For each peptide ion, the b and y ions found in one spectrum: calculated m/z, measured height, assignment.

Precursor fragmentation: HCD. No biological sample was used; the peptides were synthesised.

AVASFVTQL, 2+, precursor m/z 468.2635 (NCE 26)
132.10/78 y1;
171.11/100 b2;
242.15/42 b3;
361.21/34 y3;
476.25/27 b5;
575.32/30 b6

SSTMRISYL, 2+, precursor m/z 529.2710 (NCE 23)
132.10/81 y1;
175.07/32 b2;
276.12/9 b3;
295.17/82 y2;
382.19/18 b7^2+;
382.20/18 y3;
407.16/1 b4;
442.24/22 y7^2+;
463.72/31 b8^2+;
485.75/6 y8^2+;
495.28/10 y4;
563.26/21 b5;
651.38/25 y5;
676.34/34 b6;
763.38/93 b7;
782.42/73 y6;
883.47/69 y7;
926.44/100 b8;
970.50/9 y8

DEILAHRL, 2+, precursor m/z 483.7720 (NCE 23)
132.10/1 y1;
245.08/89 b2;
248.65/1 y4^2+;
288.20/10 y2;
305.20/14 y5^2+;
358.16/64 b3;
361.74/57 y6^2+;
418.22/20 b7^2+;
425.26/38 y3;
426.26/21 y7^2+;
471.24/15 b4;
496.30/100 y4;
542.28/6 b5;
609.38/98 y5;
679.34/3 b6;
722.47/23 y6